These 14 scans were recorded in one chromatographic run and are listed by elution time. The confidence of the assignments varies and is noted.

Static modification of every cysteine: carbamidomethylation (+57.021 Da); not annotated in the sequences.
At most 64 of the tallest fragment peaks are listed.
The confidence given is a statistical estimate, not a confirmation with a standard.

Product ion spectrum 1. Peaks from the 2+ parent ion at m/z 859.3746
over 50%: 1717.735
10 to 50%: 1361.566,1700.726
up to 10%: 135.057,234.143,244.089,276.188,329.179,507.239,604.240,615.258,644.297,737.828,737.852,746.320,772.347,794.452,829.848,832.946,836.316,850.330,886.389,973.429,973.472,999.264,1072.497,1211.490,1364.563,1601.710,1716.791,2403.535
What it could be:
* DGAICEVSNQHGTDSK - near certain, 99%
Bonds covered: 9 of 15; Observed mass: 1716.735 Da; Order taken from the database: D1-A3, C5-E6, G12-D14, S15-K16
Fragment ions:
1717.735  parent
1361.566  y12
1072.497  y10
737.828  y13^2
973.429  y9
644.297  y6
234.143  y2
886.389  y8
1211.490  b11
772.347  y7
244.089  b3
507.239  y5

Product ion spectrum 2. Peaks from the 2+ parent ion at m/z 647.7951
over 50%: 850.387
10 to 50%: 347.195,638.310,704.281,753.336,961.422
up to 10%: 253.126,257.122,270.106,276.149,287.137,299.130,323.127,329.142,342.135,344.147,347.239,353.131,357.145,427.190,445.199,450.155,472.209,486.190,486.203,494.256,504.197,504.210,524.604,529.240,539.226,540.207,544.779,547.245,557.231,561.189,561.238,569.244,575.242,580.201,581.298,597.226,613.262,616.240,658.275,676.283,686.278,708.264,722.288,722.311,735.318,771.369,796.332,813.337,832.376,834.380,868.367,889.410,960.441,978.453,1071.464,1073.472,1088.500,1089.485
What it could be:
* STQQPDGSFAEK - near certain, 99%
Bonds covered: 8 of 11; Observed mass: 1293.576 Da; Order taken from the database: S1-Q3, E11-K12
Fragment ions:
850.387  y8
961.422  y9-NH3
638.310  y6
347.195  y3
753.336  y7
494.256  y4
1088.500  y10-H2O
832.376  y8-H2O
575.242  PDGSFA internal
257.122  QQ internal
978.453  y9
299.130  b3-H2O
445.199  b4
960.441  y9-H2O
427.190  b4-H2O
581.298  y5
1089.485  y10-NH3
270.106  PDG internal
276.149  y2
735.318  y7-H2O

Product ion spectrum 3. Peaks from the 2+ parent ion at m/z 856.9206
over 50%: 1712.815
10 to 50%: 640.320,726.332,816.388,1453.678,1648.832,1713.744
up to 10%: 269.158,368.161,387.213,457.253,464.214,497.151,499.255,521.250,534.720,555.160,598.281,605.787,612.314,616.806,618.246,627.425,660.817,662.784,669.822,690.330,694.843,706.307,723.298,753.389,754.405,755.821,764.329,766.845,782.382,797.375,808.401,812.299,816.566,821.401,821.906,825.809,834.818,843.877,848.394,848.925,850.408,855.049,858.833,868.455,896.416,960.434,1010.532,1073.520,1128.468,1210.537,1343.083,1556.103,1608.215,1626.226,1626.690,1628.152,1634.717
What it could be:
* FINQHINQNM[Oxidation]APNR - very likely, 90%
Bonds covered: 5 of 13; Observed mass: 1711.827 Da; Order taken from the database: F1-N3, N7-M10, A11-R14
Fragment ions:
640.320  b5
605.787  y10^2
669.822  y11^2
1073.520  y9
457.253  y4
960.434  y8

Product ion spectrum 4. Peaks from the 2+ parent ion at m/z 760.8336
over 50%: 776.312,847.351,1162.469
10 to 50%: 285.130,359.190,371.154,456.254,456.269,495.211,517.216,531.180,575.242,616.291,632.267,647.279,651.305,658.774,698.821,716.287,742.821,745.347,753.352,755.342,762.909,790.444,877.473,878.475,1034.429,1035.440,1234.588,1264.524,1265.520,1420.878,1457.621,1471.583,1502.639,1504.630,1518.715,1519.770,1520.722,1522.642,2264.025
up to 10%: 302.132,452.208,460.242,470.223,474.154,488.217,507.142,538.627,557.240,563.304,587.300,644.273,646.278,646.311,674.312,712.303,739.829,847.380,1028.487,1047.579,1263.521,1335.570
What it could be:
* VSATEWACCPSPR - near certain, 99%
Bonds covered: 8 of 12; Observed mass: 1519.653 Da; Order taken from the database: V1-A3, S11-R13
Fragment ions:
847.351  y7
776.312  y6
1162.469  b10
616.291  y5
517.216  y8^2
456.254  y4
658.774  y11-H2O^2
745.347  b7
632.267  y10^2
359.190  b4
1263.521  y10
470.223  b5-H2O
674.312  b6
302.132  ATE internal

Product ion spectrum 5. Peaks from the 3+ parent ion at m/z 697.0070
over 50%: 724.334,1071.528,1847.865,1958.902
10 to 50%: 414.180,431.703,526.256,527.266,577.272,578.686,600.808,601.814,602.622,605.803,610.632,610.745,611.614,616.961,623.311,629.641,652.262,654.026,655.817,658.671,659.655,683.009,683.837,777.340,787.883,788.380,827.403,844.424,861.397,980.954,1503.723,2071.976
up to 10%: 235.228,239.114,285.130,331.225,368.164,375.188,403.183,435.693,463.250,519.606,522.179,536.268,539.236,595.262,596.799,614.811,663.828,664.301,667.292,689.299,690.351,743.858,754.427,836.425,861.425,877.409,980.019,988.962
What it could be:
* LQCLAHGTHPIHFEWSR - near certain, 99%
Bonds covered: 9 of 16; Observed mass: 2087.999 Da; Order taken from the database: L1-Q2, G7-H9, P10-I11, E14-R17
Fragment ions:
1847.865  y15
1958.902  y16-NH3
1071.528  y8
724.334  y5
1503.723  y12
683.837  y11^2
861.397  y6
844.424  y14^2
577.272  y4
527.266  y8-H2O^2
605.803  b11-H2O^2
787.883  y13^2
743.858  y12-NH3^2
239.114  TH internal
536.268  y8^2
614.811  b11^2

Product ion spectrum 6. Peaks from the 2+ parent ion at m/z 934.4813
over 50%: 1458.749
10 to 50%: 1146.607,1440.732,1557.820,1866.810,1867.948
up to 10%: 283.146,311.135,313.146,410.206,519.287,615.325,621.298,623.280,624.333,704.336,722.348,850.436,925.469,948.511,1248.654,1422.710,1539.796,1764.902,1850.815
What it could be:
* YFVPNTPTSTQISVTGR - very likely, 90%
Bonds covered: 6 of 16; Observed mass: 1866.948 Da; Order taken from the database: Y1-F2, P4-N5, P7-T8, S9-I12, S13-R17
Fragment ions:
1458.749  y14
1867.948  parent
1557.820  y15
1146.607  y11
1440.732  y14-H2O
722.348  b6
311.135  b2
410.206  b3
283.146  a2
615.325  y12-H2O^2
925.469  parent-H2O^2
519.287  y5
704.336  b6-H2O
624.333  y12^2
1539.796  y15-H2O
621.298  b5
948.511  y9

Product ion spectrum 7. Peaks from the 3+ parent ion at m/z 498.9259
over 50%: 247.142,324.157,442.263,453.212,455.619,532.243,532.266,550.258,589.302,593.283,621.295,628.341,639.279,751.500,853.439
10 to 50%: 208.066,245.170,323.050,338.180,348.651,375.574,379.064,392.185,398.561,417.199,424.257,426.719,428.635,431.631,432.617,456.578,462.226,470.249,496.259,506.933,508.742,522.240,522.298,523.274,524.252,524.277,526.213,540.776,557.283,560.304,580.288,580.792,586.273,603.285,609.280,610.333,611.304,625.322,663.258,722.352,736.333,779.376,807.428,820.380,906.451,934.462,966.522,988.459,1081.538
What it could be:
* FVAPDLSHWPTPK - near certain, 99%
Bonds covered: 6 of 12; Observed mass: 1493.756 Da; Order taken from the database: F1-V2, D5-L6, S7-H8, P10-K13
Fragment ions:
442.263  y4
628.341  y5
247.142  b2
589.302  y10^2
532.266  y9-NH3^2
550.258  PDLSH internal
338.180  LSH internal
736.333  PDLSHW internal
424.257  y4-H2O
580.792  y10-NH3^2
580.288  y10-H2O^2
426.719  y7^2
522.240  HWPT internal
540.776  y9^2
610.333  y5-H2O

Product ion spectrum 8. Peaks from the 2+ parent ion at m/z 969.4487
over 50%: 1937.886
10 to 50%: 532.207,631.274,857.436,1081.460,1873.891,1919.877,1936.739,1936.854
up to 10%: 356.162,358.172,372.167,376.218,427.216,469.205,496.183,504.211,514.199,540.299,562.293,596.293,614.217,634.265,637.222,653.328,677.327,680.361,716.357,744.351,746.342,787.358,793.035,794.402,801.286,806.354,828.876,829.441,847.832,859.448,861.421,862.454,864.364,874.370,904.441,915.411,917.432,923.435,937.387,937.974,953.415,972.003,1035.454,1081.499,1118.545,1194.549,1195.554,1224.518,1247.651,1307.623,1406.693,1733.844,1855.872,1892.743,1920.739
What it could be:
* M[Oxidation]GPTEVLIEM[Oxidation]QDWTGAK - near certain, 99%
Bonds covered: 8 of 16; Observed mass: 1936.883 Da; Order taken from the database: M1-G2, P3-E5, E9-Q11, T14-K17
Fragment ions:
1937.886  parent
857.436  b8
631.274  b6
1081.460  y9
532.207  b5
1307.623  y11
1406.693  y12
1195.554  y10+i
744.351  b7
376.218  y4
1194.549  y10
677.327  y6
1733.844  y15
829.441  a8
427.216  PTEV internal
540.299  PTEVL internal
504.211  a5
514.199  b5-H2O
680.361  b7-CH4SO
562.293  y5
787.358  y7-H2O

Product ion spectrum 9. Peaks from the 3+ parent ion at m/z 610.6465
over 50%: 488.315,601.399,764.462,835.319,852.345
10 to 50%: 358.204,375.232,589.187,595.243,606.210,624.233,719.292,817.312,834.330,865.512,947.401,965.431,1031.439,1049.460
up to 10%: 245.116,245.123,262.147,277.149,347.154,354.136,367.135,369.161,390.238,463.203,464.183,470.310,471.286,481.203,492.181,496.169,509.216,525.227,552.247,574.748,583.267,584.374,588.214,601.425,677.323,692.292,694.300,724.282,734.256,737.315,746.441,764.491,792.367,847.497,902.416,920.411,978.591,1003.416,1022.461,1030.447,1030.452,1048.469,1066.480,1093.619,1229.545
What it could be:
* QENHDIDITYLILSR - near certain, 99%
Bonds covered: 10 of 14; Observed mass: 1828.918 Da; Order taken from the database: Q1-H4, S14-R15
Fragment ions:
764.462  y6
601.399  y5
488.315  y4
852.345  b7
835.319  b7-NH3
865.512  y7
834.330  b7-H2O
624.233  b5
965.431  b8
375.232  y3
1049.460  b9-NH3
358.204  y3-NH3
737.315  b6
1048.469  b9-H2O
525.227  b9-NH3^2
492.181  b4-NH3
481.203  HDID internal
1093.619  y9
978.591  y8
390.238  YLI internal
354.136  b3-H2O
470.310  y4-H2O
367.135  NHD internal
471.286  y4-NH3
746.441  y6-H2O
262.147  y2
369.161  b6^2
847.497  y7-H2O
584.374  y5-NH3
245.123  y2-NH3
1066.480  b9
1229.545  b10
509.216  b4

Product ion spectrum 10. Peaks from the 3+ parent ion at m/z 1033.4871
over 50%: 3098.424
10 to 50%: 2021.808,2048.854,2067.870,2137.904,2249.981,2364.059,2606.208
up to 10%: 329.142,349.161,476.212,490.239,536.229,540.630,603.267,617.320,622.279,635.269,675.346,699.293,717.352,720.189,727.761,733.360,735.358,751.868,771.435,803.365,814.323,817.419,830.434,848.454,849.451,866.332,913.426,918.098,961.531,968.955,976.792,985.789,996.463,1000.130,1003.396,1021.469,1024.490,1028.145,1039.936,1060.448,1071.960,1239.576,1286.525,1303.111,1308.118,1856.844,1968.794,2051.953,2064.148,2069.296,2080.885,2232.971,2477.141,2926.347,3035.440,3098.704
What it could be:
* TASSFQLLLGLSSDTDREDCVSLM[Oxidation]DGHK - very likely, 90%
Bonds covered: 8 of 27; Observed mass: 3097.439 Da; Order taken from the database: T1-A2, S3-F5, L11-V21, S22-K28
Fragment ions:
3098.424  parent
2137.904  y19
2364.059  y21
961.531  b9
717.352  b7-H2O
2926.347  y26
1239.576  b23-H2O^2
735.358  b7
2477.141  y22
622.279  b6
476.212  b5-H2O
830.434  b8-H2O
2232.971  y20-H2O
848.454  b8
2080.885  y18
1303.111  y23^2
1060.448  y19-H2O^2
329.142  b4-H2O
803.365  y7

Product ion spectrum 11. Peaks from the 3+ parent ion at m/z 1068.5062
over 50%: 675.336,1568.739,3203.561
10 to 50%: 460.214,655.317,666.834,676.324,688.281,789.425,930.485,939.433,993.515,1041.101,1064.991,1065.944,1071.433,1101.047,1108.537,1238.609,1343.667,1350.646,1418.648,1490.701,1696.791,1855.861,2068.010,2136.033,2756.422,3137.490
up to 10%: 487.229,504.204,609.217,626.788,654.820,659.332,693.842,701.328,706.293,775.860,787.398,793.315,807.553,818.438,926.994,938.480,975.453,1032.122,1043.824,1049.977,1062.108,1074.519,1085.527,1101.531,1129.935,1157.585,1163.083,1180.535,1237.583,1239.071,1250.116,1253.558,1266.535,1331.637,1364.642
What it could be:
* AMMEGSVSSGSLLVSAQPYAEDGFLPVSMSR - very likely, 90%
Bonds covered: 9 of 30; Observed mass: 3202.497 Da; Order taken from the database: A1-V7, S9-A16, P18-Y19, G23-F24, L25-R31
Fragment ions:
1568.739  y14
1696.791  y15
1108.537  y10
789.425  y7
993.515  y9
1418.648  b15-H2O
688.281  b7-H2O
460.214  AQPY internal
1237.583  y11
706.293  b7
775.860  y14-H2O^2
654.820  y12^2
793.315  b8
1331.637  b14-H2O

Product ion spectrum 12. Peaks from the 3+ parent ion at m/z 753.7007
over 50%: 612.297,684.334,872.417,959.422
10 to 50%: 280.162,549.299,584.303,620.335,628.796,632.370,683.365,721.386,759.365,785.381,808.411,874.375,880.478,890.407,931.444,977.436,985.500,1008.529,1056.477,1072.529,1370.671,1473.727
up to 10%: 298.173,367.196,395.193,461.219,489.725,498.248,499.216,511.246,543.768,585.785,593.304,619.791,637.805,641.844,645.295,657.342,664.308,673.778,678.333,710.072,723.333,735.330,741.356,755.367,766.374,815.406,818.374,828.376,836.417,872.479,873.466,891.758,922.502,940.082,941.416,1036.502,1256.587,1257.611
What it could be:
* TPDANIFMSPISISTAFAM[Oxidation]TK - likely, 80%
* PSEANIFMSPISISTAFAM[Oxidation]TK - long shot, 20%
More than one sequence is compatible with the scan.
Observed mass: 2258.080 Da
Fragment ions (top candidate):
872.417  y8
612.297  b6
959.422  b9-H2O
684.334  y6
977.436  b9
785.381  y7
890.407  b8
1072.529  y10
985.500  y9
1056.477  b10-H2O
759.365  b7
1370.671  b13-NH3
721.386  y7-CH4SO
549.299  y5-CH4SO
620.335  y6-CH4SO
1008.529  y10-CH4SO
584.303  y11-H2O^2
511.246  PDANI internal
1256.587  b12-H2O
395.193  y3
499.216  b5
741.356  b7-H2O
298.173  SPI internal
593.304  y11^2
815.406  y15-H2O^2
641.844  y12^2

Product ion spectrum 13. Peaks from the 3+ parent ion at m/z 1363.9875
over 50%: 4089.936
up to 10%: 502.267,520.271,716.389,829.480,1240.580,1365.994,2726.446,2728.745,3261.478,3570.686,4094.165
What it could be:
* ASLTFPVIPSSSETVIHVDEVDATIQMMLYTDDSYSK - toss-up, 60%
Observed mass: 4088.941 Da
Fragment ions:
4089.936  parent
502.267  b5-H2O
520.271  b5
3261.478  y29
3570.686  y32
829.480  b8
716.389  b7

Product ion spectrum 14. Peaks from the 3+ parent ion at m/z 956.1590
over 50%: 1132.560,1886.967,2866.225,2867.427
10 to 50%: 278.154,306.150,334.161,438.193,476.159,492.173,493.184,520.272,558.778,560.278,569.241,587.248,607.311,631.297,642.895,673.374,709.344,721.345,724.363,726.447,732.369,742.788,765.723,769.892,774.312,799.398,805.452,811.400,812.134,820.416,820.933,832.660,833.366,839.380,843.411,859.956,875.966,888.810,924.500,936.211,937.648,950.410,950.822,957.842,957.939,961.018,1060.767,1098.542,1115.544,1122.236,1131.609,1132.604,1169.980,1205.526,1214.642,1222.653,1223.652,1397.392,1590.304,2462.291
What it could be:
* DASMSILDIGLLTGFTVNTNDLDLLSK - very likely, 90%
Bonds covered: 7 of 26; Observed mass: 2865.455 Da; Order taken from the database: D1-M4, L7-D8, G10-L11, L12-V17, N18-K27
Fragment ions:
961.018  y18^2
587.248  b6-H2O
2462.291  y23
1132.604  y10
492.173  b5
875.966  y16^2
607.311  y11-H2O^2
1115.544  y10-NH3
833.366  b8
1214.642  y11-NH3
1222.653  y23-H2O^2
1098.542  b11-H2O
1131.609  y21^2

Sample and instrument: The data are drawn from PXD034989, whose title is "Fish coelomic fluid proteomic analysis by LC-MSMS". The protein sample was treated with trypsin for digestion. The instrument was timsTOF Pro.